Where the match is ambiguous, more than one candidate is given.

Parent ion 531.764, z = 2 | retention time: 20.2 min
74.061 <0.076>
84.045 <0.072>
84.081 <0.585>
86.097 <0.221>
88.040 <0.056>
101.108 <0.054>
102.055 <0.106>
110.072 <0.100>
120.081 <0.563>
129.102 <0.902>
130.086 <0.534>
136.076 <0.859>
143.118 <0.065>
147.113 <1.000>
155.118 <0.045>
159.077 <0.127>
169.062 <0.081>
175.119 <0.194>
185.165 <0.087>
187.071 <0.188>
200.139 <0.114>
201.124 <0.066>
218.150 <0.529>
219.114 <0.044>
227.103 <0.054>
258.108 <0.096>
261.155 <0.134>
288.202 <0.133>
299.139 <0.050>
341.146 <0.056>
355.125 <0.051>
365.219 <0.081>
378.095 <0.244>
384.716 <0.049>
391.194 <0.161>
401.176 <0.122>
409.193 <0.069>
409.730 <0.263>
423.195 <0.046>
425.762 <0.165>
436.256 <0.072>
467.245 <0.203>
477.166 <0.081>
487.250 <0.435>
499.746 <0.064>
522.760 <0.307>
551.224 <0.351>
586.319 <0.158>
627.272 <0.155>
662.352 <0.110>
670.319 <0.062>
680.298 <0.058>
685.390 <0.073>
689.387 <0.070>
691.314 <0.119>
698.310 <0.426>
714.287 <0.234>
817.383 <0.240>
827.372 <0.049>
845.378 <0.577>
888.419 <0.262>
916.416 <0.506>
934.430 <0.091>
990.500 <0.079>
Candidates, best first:
1. EDRPEAFAK | 99%
Molecular formula: C46H71N13O16
Explained intensity: 63%
Bond coverage: 7 of 8
Precursor neutral mass: 1061.513 Da
Residues whose order the peaks leave open: P4-E5
Fragment ions: 147.11 y1, 129.10 y1-H2O, 84.08 imm. K-NH3, 845.38 b7, 120.08 imm. F, 130.09 y1-NH3, 218.15 y2, 916.42 b8, 698.31 b6, 522.76 parent-H2O++, 409.73 y7++, 888.42 a8, 817.38 a7, 467.25 y8++, 627.27 b5, 401.18 b3, 200.14 y2-H2O, 662.35 y6, 102.06 a1, 365.22 y3, 84.05 imm. E-H2O, 436.26 y4, 201.12 y2-NH3, 670.32 a6, 680.30 b6-H2O, 88.04 imm. D, 341.15 b6-NH3++, 227.10 internal PE, 101.11 imm. K, 827.37 b7-H2O, 423.20 b7++, 219.11 internal AF

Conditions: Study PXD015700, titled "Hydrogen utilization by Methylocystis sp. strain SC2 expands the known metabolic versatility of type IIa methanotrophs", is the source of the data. Sample origin: Methylocystis hydrogenophila. For digestion, trypsin was used. The experiment used Q Exactive as its mass spectrometer.